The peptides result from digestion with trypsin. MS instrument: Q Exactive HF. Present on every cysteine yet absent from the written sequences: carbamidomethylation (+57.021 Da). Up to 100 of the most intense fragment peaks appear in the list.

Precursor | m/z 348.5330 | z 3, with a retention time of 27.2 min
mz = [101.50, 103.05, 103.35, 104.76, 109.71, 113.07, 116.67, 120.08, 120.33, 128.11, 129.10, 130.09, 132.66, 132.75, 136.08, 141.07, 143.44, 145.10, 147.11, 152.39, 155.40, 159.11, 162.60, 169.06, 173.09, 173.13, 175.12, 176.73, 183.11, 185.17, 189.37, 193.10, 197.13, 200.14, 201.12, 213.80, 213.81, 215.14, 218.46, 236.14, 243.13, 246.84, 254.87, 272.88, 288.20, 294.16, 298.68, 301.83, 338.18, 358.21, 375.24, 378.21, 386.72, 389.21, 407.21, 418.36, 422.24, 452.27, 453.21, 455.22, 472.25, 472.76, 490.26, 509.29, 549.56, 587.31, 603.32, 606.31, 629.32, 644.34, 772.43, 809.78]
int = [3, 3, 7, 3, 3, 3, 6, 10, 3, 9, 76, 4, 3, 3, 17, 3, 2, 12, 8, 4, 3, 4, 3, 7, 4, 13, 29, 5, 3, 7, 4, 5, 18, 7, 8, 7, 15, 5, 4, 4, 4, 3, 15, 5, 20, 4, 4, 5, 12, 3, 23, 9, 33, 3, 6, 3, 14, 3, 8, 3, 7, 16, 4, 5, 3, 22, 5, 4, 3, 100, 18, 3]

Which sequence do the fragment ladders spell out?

Charge 3+ and m/z 348.5330 put the neutral mass of the precursor at 1042.577 Da.

The y series goes from the C-terminus, and its starting value is water plus a proton (19.018):
y1 175.12: +156.10 = R
y2 288.20: +113.08 = L/I
y3 375.24: +87.04 = S
y4 490.26: +115.02 = tentatively D
y5 587.31: +97.05 = P
y6 644.34: +57.03 = G
y7 772.43: +128.09 = K
Spacing between the final y ion and MH+: 271.15 = a gap that this step does not resolve

What the steps support is [271.15]KGP[115.02]SLR; they leave the rest open. L is written for L/I.

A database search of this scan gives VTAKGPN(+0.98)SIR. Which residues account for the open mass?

- VTA: calculated 271.153, observed 271.15
- N(+0.98): calculated 115.027, observed 115.02
The whole peptide comes to 1042.577 Da, against 1042.577 measured.

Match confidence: secure
Annotation: 175.12: y(1); 288.20: y(2); 375.24: y(3); 490.26: y(4); 587.31: y(5); 294.16: y(5)++; 644.34: y(6); 772.43: y(7); 386.72: y(7)++; 422.24: y(8)++; 472.76: y(9)++; 201.12: b(2); 358.21: y(3)-NH3; 472.25: y(4)-H2O; 378.21: y(7)-NH3++; 183.11: b(2)-H2O; 173.13: a(2); 145.10: TA-CO internal; 173.09: TA internal; 200.14: AK internal